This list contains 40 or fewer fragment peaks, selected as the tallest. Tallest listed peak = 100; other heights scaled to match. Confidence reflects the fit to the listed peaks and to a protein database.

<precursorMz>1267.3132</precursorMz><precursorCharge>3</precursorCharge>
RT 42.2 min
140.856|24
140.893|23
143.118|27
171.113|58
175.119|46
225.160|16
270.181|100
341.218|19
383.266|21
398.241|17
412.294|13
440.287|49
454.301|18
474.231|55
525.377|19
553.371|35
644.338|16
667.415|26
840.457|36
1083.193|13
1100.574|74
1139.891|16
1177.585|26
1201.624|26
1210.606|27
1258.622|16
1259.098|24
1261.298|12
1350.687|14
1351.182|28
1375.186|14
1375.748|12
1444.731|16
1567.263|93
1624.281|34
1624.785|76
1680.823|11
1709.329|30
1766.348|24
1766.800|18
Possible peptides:
#1 AVVLGLNPSAEKQMRDYLSGPEGWTPYPVGIPSDR [90%]
PTMs: none
Calculated mass: 3798.9039 Da
Precursor mass error: +3.6 ppm
Bond coverage: 14 of 34
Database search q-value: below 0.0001
Protein match: Redoxin domain protein (Amuc_0260, B2UMF4)
Organism: Akkermansia muciniphila
Neutral mass: 3798.918 Da
Assignments: 175.119 y1, 474.231 y4, 644.338 y6, 840.457 y8, 1100.574 y10, 1201.624 y11, 1444.731 y13, 1375.186 y24^2, 1567.263 y28^2, 1624.281 y29^2, 1680.823 y30^2, 1709.329 y31^2, 1177.585 y32^3, 1210.606 y33^3, 171.113 b2, 270.181 b3, 383.266 b4, 440.287 b5, 553.371 b6, 667.415 b7, 1350.687 b25^2, 143.118 a2, 412.294 a5, 525.377 a6, 1261.298 precursor-18^3, 398.241 internal LGLN, 1351.182 b25^2 isotope, 1624.785 y29^2 isotope

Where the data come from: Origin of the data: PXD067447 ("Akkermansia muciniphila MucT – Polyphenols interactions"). Taxonomy: Akkermansia muciniphila ATCC BAA-835. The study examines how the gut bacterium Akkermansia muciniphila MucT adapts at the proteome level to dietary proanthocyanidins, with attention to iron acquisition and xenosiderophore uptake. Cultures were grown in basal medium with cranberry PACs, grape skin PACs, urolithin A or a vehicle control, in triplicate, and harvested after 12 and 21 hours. Conditions of this sample: strain: MucT (ATCC BAA-835); material: cells; medium: basal medium; treatment: vehicle control; time: 12 h. Enzyme: trypsin. Measured on Orbitrap Exploris 480 (HCD).